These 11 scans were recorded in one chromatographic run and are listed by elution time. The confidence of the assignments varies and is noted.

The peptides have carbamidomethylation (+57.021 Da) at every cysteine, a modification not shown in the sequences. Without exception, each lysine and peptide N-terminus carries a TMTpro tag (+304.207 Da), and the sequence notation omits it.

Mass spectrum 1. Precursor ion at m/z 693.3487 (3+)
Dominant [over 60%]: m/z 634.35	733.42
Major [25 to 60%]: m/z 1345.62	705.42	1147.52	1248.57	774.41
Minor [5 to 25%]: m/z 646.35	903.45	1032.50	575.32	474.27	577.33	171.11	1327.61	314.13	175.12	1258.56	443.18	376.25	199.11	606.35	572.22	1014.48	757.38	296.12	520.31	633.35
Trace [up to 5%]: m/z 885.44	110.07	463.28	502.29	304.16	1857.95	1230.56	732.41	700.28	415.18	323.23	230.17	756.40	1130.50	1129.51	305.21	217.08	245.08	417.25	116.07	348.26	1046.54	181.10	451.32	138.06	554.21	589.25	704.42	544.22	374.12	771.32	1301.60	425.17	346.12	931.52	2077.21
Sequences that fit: no peptide assigned

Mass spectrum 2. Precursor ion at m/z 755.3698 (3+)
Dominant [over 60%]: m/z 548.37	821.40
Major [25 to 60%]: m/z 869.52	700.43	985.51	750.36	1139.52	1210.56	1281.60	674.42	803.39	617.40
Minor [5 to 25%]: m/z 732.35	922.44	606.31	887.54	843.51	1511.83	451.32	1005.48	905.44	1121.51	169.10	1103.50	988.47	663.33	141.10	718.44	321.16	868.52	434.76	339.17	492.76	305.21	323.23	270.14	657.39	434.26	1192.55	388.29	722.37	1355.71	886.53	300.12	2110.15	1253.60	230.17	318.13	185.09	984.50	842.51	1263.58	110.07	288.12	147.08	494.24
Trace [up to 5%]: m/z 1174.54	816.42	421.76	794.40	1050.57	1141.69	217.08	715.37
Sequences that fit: no confident match

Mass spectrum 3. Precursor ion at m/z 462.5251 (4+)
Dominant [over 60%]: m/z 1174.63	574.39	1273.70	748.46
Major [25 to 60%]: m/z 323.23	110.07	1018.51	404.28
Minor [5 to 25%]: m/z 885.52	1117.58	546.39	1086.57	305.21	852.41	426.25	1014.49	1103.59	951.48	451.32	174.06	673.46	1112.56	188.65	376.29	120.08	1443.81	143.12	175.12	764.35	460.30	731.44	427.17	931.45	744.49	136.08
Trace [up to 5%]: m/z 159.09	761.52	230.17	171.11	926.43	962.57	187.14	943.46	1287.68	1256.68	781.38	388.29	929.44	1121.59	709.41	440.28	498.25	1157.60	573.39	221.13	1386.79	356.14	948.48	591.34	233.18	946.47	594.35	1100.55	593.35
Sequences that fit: unassigned

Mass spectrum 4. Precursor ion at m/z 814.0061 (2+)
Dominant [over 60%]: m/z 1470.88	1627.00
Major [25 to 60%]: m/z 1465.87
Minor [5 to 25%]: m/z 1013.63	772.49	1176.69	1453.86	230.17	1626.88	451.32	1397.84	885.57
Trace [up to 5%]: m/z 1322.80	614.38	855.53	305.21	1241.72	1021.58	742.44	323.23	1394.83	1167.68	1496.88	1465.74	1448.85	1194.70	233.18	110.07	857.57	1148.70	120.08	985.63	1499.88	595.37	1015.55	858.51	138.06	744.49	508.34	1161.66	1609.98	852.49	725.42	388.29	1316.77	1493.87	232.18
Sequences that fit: {"TIVGPLQYK": "60%"}
Labelled peaks: 1627.00 p, 1013.63 b7, 772.49 b5, 1176.69 b8, 451.32 y1, 885.57 b6, 614.38 y2, 855.53 y4, 305.21 cleaved tag, 742.44 y3, 857.57 a6, 1148.70 a8, 985.63 a7, 744.49 a5, 725.42 y3-NH3

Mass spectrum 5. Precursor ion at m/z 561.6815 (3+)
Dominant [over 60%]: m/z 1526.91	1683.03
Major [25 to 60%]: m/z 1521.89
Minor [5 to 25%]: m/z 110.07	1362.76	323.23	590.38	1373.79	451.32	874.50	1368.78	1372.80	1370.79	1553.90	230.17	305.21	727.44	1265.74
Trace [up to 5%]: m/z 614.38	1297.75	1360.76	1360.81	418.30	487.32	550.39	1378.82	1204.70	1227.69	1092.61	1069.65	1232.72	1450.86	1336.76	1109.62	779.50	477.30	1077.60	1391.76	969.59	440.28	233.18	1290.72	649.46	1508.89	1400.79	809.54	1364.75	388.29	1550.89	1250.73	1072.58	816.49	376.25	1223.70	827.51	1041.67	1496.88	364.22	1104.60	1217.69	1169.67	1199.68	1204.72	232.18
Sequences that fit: none found

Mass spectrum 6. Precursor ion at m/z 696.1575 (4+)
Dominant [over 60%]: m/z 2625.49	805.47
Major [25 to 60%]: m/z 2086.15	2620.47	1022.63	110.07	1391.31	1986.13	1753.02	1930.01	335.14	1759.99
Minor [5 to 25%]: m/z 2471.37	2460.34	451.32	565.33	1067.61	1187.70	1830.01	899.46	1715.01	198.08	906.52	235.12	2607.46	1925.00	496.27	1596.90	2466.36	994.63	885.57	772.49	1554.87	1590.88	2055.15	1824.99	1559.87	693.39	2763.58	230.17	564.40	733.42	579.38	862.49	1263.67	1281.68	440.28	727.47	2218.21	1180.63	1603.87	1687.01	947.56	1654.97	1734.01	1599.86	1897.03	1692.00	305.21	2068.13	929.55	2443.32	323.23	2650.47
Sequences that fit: not identified

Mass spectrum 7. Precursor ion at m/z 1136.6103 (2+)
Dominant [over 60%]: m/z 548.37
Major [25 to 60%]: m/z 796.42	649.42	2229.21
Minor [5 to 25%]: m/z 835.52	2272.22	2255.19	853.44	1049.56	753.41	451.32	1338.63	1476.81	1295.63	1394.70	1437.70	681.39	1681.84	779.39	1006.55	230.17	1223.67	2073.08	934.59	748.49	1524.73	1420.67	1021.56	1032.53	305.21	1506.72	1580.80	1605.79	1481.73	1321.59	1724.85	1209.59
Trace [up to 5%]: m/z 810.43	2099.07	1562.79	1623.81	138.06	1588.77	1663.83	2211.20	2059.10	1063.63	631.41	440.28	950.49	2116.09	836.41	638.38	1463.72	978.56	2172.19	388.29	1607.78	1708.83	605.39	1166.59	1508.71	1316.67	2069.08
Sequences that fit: none found

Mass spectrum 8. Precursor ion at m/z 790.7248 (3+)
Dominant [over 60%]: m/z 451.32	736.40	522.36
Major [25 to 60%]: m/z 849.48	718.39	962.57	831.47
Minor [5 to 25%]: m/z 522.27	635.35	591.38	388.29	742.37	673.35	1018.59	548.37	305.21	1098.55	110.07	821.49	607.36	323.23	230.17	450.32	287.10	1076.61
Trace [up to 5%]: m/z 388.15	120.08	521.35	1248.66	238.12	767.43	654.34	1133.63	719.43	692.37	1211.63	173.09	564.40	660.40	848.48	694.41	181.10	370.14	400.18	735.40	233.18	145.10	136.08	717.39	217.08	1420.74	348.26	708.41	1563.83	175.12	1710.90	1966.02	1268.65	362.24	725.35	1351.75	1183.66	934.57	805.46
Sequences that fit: no confident match

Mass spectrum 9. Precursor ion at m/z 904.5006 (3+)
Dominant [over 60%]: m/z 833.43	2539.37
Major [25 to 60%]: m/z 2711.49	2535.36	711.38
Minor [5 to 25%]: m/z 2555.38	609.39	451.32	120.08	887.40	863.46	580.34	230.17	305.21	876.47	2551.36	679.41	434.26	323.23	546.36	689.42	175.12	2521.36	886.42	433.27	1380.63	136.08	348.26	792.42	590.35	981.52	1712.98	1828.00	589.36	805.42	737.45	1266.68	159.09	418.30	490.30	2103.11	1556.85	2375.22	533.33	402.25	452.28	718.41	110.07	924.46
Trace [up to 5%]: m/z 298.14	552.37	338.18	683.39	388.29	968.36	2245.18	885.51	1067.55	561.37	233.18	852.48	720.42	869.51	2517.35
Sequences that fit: {"FISDTNEVDIPPNTRVGTK": "55%"}
Labelled peaks: 2711.49 p, 609.39 y3, 451.32 y1, 120.08 Imm-F, 580.34 y8-NH3++, 305.21 cleaved tag, 2103.11 b16, 452.28 b1, 552.37 y2

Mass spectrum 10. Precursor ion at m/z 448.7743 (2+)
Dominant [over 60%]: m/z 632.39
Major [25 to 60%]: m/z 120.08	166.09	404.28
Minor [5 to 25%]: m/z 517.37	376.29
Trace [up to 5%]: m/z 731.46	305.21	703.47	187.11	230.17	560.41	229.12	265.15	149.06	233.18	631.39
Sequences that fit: no peptide assigned

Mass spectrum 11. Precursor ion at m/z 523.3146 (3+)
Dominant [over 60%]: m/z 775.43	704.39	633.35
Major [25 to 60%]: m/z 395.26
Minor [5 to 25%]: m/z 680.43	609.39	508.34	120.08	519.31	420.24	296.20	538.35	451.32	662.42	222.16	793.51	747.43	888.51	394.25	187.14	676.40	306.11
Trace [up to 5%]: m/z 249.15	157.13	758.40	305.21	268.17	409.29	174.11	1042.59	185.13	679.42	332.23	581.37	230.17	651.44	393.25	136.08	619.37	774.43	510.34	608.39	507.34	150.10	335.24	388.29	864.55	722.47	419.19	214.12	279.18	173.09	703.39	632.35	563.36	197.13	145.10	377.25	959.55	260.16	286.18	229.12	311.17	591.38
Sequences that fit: {"NNELIATGK": "95%"}
Precursor error: -0.4 ppm | Protein match: CCN family member 1 (cyr61, Q9WTM9)
Labelled peaks: 775.43 b4, 680.43 y4, 609.39 y3, 508.34 y2, 451.32 y1, 662.42 y4-H2O, 793.51 y5, 747.43 a4, 888.51 b5, 758.40 b4-NH3, 305.21 cleaved tag, 268.17 internal IAT-H2O, 1042.59 b7-H2O, 959.55 b6, 286.18 internal IAT, 591.38 y3-H2O

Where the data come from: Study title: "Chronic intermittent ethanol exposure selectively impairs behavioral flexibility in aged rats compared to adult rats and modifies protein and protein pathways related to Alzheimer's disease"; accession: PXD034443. The sample derives from Rattus norvegicus. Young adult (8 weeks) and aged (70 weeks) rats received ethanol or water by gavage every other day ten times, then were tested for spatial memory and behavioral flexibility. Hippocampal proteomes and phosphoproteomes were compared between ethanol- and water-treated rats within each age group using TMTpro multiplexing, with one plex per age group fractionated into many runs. Sample conditions: material: hippocampus; time: young adult (8 weeks old at start); tmt mix: ethanol gavage and water gavage rats; fraction: 3. Proteins were digested with trypsin. Analysis was carried out on Q Exactive HF.